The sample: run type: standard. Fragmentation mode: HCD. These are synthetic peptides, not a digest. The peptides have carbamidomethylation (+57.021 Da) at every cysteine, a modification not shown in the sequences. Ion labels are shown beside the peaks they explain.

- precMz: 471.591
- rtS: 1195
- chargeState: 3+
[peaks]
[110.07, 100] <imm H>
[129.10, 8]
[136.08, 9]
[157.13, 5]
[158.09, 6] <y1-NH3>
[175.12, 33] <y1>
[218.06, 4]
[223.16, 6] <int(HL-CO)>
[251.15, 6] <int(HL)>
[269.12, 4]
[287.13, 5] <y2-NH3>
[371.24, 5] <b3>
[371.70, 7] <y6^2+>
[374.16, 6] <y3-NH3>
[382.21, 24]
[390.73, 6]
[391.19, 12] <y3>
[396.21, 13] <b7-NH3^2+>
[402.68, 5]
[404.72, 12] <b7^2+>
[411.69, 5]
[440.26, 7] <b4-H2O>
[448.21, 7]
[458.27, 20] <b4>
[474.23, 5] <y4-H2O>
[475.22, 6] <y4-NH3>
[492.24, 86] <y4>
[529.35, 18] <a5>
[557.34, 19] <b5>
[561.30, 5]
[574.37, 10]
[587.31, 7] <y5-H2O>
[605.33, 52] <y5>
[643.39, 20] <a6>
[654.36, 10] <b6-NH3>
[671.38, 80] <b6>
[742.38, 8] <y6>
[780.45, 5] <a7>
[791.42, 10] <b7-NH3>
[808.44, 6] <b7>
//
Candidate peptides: {"RTLSVNHLTSER": "99%"}
PTMs: none | Theoretical neutral mass: 1411.7532 Da | Intensity explained: 86%